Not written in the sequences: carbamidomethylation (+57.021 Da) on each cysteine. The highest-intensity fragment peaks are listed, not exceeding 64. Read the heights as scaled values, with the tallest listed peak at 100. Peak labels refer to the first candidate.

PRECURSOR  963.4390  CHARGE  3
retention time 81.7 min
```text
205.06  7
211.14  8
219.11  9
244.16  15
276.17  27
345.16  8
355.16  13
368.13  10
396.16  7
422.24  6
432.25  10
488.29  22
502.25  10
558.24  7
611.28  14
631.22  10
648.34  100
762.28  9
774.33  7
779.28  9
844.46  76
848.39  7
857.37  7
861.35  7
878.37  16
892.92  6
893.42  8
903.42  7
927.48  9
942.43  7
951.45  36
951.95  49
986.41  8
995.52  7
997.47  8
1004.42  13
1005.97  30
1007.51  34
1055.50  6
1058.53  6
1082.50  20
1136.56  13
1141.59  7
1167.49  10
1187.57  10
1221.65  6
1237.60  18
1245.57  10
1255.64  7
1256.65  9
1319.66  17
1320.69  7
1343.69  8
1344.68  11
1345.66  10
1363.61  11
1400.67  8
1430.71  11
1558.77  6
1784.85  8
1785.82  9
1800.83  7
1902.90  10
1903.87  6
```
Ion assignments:
m/z 422.24: y3 +QFK
m/z 648.34: y5 +PE
m/z 844.46: y7 +PV
m/z 1007.51: y8 +Y
m/z 1136.56: y9 +E
m/z 1237.60: y10 +T
m/z 1400.67: y11 +Y
m/z 1800.83: y15
m/z 1005.97: y17²⁺ +PI
m/z 1055.50: y18²⁺ +V
m/z 878.37: b8
m/z 997.47: y17-NH3²⁺
m/z 762.28: b7-NH3
m/z 861.35: b8-NH3
m/z 345.16: int MNV
m/z 355.16: int PEQ
m/z 611.28: int PIGNND
Possible sequences:
- SSEMNVMVPIGNNDYTEYPVPEQFK, strong, 90%
Monoisotopic mass: 2887.3044 Da
Backbone bonds with an ion: 10 of 24
Residues whose order the peaks leave open: S1-M7, P9-I10, G11-D14, P19-V20, P21-E22, Q23-K25

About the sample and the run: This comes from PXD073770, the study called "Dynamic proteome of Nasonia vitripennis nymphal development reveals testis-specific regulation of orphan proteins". The sample analysed here came from Nasonia vitripennis. Digest: trypsin. The instrument in this experiment was Q Exactive HF.